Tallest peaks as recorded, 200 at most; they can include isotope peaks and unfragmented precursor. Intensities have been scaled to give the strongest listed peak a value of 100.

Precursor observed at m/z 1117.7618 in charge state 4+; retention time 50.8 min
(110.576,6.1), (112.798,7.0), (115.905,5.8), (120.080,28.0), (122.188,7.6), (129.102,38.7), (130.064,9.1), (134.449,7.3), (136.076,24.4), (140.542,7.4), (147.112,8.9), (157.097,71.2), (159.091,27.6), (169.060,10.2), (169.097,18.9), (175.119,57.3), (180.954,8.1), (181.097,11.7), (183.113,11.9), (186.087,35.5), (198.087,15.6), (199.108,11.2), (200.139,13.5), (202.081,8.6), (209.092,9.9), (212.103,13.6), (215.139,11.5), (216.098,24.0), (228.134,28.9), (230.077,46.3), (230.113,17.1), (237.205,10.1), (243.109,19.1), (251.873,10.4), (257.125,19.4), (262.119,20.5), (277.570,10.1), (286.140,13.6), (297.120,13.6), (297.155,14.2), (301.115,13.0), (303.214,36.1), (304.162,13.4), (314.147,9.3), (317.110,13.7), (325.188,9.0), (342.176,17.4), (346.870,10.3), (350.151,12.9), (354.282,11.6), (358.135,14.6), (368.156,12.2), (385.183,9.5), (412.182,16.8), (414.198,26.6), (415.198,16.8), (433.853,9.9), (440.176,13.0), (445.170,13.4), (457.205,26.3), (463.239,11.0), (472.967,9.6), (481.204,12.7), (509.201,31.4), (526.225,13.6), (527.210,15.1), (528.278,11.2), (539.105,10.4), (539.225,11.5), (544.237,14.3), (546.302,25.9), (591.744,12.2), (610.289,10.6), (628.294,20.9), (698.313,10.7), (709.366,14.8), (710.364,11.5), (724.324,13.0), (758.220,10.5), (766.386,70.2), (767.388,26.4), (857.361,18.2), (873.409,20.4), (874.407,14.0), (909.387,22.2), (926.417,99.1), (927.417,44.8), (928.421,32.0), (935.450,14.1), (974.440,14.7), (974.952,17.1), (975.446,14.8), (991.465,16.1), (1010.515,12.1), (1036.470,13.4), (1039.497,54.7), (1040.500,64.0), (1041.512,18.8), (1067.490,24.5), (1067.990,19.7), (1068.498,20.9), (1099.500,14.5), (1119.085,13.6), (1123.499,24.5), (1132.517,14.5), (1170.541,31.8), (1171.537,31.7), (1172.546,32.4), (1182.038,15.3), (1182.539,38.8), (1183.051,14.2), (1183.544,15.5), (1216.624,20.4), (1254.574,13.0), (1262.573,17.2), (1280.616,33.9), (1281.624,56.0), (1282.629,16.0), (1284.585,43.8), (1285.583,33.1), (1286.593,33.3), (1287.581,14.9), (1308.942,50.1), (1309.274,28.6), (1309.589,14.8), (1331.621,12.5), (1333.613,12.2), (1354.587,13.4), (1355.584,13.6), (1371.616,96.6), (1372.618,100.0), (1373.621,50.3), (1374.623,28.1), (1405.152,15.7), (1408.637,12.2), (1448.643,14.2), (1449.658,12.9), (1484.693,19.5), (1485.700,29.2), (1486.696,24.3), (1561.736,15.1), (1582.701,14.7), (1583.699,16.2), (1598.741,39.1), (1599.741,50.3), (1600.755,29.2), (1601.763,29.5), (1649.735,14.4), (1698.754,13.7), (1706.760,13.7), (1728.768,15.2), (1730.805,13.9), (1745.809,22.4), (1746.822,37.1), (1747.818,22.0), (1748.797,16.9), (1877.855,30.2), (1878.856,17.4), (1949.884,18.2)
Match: VGANDSPTSQVDNDNKYW[Oxidation]IAQGQAM[Oxidation]FNLSNMLC[Carbamidomethyl]GYNEKR
Confidence: 0.85
Other contenders: none of these - 0.15
Bonds covered: 19 of 38
Residues the ladder does not order: V1-G2, P7-V11, D12-M25, N36-E37
Fragment assignments:
ion	m/z
y1+	175.119
y2+	303.214
y4+	546.302
y5+	709.366
y6+	766.386
y7+	926.417
y8+	1039.497
y9+	1170.541
y10+	1284.585
y11+	1371.616
y12+	1484.693
y13+	1598.741
y14+	1745.809
y14++	873.409
y28++	1706.760
y33+++	1308.942
b2+	157.097
b3+	228.134
b4+	342.176
b5+	457.205
b6+	544.237
b30++	1649.735
y7-NH3+	909.387
y11-NH3+	1354.587
y14-NH3+	1728.768
b5-NH3+	440.176
b6-H2O+	526.225
b6-NH3+	527.210
b8-H2O+	724.324
b29-H2O++	1583.699
a2+	129.102
a3+	200.139
int PT-H2O	181.097
int AN	186.087
int SQ-H2O	198.087
int PT	199.108
int SN	202.081
int SQ	216.098
int ND	230.077
int GAN	243.109
int AQG	257.125
int FN	262.119
int SPT	286.140
int AND	301.115
int QGQ	314.147
int NDS	317.110
int GAND	358.135
int AQGQ	385.183
int PTSQ	414.198
int PTSQVD	628.294
imm F	120.080
imm Y	136.076
imm W	159.091
y5+ iso1	710.364
y6+ iso1	767.388
y7+ iso1	927.417
y7+ iso2	928.421
y8+ iso1	1040.500
y8+ iso2	1041.512
y9+ iso1	1171.537
y9+ iso2	1172.546
y10+ iso1	1285.583
y10+ iso2	1286.593
y33+++ iso1	1309.274
y11-NH3+ iso1	1355.584
y11+ iso1	1372.618
y11+ iso2	1373.621
y11+ iso3	1374.623
y12+ iso1	1485.700
y12+ iso2	1486.696
y13+ iso1	1599.741
y13+ iso2	1600.755
y13+ iso3	1601.763
y14+ iso1	1746.822
y14+ iso2	1747.818

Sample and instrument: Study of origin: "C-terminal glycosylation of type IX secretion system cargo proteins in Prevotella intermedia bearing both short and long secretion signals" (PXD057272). The origin of the sample is Prevotella intermedia ATCC 25611 = DSM 20706. Recorded for this sample: strain: ATCC 25611; medium: brain-heart infusion and tryptic soy broth with hemin, vitamin K and cysteine; time: 24 h growth. The protein sample was treated with trypsin for digestion. The instrument used was Orbitrap Fusion Lumos.